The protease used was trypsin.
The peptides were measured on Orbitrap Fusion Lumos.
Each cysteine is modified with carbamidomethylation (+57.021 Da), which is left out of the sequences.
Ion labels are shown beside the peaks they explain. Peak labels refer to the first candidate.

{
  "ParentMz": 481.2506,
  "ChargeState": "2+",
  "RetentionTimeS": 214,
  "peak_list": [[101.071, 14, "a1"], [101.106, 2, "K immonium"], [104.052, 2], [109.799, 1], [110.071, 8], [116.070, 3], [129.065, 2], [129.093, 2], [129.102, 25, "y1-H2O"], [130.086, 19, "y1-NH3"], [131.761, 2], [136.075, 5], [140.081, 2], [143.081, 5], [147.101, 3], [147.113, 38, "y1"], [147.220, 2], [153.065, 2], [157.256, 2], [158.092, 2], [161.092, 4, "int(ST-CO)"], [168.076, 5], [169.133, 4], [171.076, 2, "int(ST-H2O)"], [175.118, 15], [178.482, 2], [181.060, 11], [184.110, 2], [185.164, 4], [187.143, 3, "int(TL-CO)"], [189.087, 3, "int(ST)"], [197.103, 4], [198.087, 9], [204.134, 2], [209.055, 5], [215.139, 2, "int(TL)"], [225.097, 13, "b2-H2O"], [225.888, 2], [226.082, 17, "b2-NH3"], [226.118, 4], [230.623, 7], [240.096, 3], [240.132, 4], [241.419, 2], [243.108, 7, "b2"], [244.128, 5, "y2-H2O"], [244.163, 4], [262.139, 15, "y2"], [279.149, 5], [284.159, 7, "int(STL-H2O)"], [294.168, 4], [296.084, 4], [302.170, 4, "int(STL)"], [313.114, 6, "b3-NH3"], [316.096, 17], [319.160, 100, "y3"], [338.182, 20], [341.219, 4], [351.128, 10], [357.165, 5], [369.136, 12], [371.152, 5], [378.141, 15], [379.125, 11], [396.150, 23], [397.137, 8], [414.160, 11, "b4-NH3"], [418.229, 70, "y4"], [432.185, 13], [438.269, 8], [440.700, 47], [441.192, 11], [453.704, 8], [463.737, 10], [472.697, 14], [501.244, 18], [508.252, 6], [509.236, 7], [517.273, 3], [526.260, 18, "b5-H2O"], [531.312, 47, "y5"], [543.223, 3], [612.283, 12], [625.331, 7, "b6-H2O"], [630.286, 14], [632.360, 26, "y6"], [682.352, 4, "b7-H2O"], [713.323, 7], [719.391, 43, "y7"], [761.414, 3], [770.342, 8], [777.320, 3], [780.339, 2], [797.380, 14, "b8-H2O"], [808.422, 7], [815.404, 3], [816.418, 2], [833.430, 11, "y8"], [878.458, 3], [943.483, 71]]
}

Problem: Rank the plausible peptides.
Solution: QNSTLVGDK - 99%

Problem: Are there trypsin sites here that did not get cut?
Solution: None.

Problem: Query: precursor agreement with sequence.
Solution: The calculated m/z is 481.2511, so the error is -1.0 ppm.

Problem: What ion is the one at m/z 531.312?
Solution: At m/z 531.312 the ion is y5, which denotes the last 5 residues (LVGDK), charge 1+.